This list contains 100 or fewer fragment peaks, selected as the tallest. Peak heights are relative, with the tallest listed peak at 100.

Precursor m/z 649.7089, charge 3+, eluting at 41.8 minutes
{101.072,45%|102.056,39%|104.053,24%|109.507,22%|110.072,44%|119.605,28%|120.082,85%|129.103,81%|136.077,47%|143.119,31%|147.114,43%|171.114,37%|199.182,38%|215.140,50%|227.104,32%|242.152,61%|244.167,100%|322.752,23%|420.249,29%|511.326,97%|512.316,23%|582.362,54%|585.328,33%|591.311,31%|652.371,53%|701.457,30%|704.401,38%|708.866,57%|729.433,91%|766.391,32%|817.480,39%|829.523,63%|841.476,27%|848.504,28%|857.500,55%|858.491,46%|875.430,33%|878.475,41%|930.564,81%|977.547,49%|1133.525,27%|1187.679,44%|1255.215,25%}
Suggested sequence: EIGPIAAPEVIQFAPGLPK
Match confidence: 99%
PTMs: none
Elemental formula: C92H147N21O25
Share of listed intensity explained: 45%
Backbone bonds with an ion: 9 of 18
Residues the ladder does not order: E1-A7, P8-E9, P15-L17
Annotated peaks: 101.07 immonium Q | 102.06 a1 | 120.08 immonium F | 129.10 y1-H2O | 147.11 y1 | 215.14 a2 | 244.17 y2 | 511.33 y5 | 582.36 y6 | 652.37 b7 | 729.43 y7 | 857.50 y8 | 878.48 b9 | 977.55 b10

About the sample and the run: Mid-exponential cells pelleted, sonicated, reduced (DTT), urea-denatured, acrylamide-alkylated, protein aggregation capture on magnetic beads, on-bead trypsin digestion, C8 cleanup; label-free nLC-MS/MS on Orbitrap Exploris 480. The sample: material: cells; genotype: wild type; treatment: electron donor: methanol; dose: 20 mM; medium: sulfate basal medium with cobalt and vitamin B12; time: mid-exponential phase. The sample was digested using trypsin. Measured on Orbitrap Exploris 480 (HCD).